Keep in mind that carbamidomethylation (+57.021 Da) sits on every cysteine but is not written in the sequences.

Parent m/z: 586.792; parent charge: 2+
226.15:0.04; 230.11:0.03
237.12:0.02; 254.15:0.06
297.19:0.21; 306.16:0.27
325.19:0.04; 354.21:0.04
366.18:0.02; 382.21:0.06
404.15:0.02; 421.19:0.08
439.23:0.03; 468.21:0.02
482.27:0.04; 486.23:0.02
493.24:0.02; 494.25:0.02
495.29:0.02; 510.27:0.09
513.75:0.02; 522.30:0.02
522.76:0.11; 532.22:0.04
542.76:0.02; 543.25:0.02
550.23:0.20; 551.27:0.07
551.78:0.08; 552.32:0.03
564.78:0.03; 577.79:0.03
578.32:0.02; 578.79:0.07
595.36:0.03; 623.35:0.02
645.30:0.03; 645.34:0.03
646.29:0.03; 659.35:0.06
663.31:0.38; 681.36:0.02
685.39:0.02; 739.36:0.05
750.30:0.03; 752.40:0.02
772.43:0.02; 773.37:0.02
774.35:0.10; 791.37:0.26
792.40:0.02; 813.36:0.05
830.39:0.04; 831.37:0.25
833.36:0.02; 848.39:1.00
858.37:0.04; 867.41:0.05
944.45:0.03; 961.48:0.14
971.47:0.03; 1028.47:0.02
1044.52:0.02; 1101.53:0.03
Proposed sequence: AGT[Dehydrated]LGQLEDMR (confidence 0.90)
Modifications: dehydration on T3 | Formula: C48H81N15O17S | Explained intensity: 81% | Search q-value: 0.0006 | Observed mass: 1171.569 Da
Fragment annotation: 306.16 [y2] | 421.19 [y3] | 550.23 [y4] | 663.31 [y5] | 791.37 [y6] | 848.39 [y7] | 961.48 [y8] | 1044.52 [y9] | 522.76 [y9++] | 1101.53 [y10] | 551.27 [y10++] | 325.19 [b4] | 382.21 [b5] | 510.27 [b6] | 623.35 [b7] | 867.41 [b9] | 532.22 [y4-H2O] | 645.30 [y5-H2O] | 773.37 [y6-H2O] | 774.35 [y6-NH3] | 830.39 [y7-H2O] | 831.37 [y7-NH3] | 944.45 [y8-NH3] | 513.75 [y9-H2O++] | 542.76 [y10-NH3++] | 493.24 [b6-NH3] | 297.19 [a4] | 354.21 [a5] | 482.27 [a6] | 577.79 [precursor-H2O++] | 254.15 [GT[Dehydrated]L internal] | 551.78 [y10++ isotope]

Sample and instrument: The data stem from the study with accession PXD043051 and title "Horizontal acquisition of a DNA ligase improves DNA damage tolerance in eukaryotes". The biological source of the sample is Adineta vaga. Sample conditions: material: whole animal soluble protein extract. The peptides result from digestion with trypsin. The instrument was timsTOF Pro.